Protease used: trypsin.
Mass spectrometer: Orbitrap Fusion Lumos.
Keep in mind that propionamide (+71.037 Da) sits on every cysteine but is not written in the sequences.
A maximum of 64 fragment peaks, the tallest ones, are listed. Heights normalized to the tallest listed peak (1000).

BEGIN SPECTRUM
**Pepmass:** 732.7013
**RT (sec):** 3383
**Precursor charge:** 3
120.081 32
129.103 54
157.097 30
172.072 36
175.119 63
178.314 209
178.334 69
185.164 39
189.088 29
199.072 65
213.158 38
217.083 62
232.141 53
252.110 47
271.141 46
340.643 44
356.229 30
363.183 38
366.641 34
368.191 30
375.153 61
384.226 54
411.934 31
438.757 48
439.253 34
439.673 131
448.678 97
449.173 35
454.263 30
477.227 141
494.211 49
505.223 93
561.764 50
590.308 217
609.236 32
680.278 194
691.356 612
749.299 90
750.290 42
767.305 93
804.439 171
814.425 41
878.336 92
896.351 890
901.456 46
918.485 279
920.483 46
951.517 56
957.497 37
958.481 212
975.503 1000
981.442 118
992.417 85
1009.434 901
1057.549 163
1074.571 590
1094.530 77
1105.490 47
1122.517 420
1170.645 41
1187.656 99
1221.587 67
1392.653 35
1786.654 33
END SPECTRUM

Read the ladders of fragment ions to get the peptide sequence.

Precursor m/z = 732.7013, charge = 3+, neutral mass = 2195.082 Da.

From a start of water plus a proton (19.018), the y ions read from the C-terminal end:
y1 175.119: +156.101 = R
y2 232.141: +57.022 = G
y3 363.183: +131.042 = M
y4 477.227: +114.044 = N
y5 590.308: +113.081 = L/I
y6 691.356: +101.048 = T
y7 804.439: +113.083 = L/I
y8 918.485: +114.046 = N
y9 975.503: +57.018 = G
y10 1074.571: +99.068 = V
y11 1187.656: +113.085 = L/I
From the last y ion to the whole peptide (MH+): 1008.43 = residues not identified by this step

b ions in order from the N-terminus, measured from a proton (1.007):
b2 252.110: +251.103 = perhaps H + N (order unknown)
b4 494.211: +242.101 = perhaps N + Q (order unknown)
b(n) 680.278: +186.067 = perhaps W, or A + D, or E + G (order unknown)
b(n) 767.305: +87.027 = S
b(n) 896.351: +129.046 = E
b(n) 1009.434: +113.083 = L/I
b(n) 1122.517: +113.083 = L/I
b(n) 1221.587: +99.070 = V
b(n) 1392.653: +171.066 = perhaps G + N (order unknown)

So far the sequence reads <gap 251.103><gap 242.101><gap 186.067>SELLVGNLTLNMGR, with masses in place of the unread parts. Leu and Ile weigh the same, so both are written L.

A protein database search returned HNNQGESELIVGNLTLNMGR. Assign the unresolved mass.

251.103 = HN (calculated 251.102)
242.101 = NQ (calculated 242.102)
186.067 = GE (calculated 186.064)
Total: 2195.075 Da calculated, 2195.082 Da from the precursor.

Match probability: 99%
Assignments: y1 175.119, y2 232.141, y3 363.183, y4 477.227, y5 590.308, y6 691.356, y7 804.439, y8 918.485, y9 975.503, y10 1074.571, y11 1187.656, b2 252.110, b4 494.211, b6 680.278, b6++ 340.643, b7 767.305, b8 896.351, b8++ 448.678, b9 1009.434, b9++ 505.223, b10 1122.517, b10++ 561.764, b11 1221.587, b13 1392.653, y8-NH3 901.456, y9-H2O 957.497, y9-NH3 958.481, y10-NH3 1057.549, y15-H2O++ 814.425, b7-H2O 749.299, b7-H2O++ 375.153, b8-H2O 878.336, b8-H2O++ 439.673, b9-NH3 992.417, b10-NH3 1105.490, a9 981.442, a10 1094.530, internal-VG-CO 129.103, internal-VG 157.097, internal-GN 172.072, internal-IV-CO 185.164, internal-ES-CO 189.088, internal-ES-H2O 199.072, internal-IV 213.158, internal-ES 217.083, internal-VGN 271.141, internal-IVGN 384.226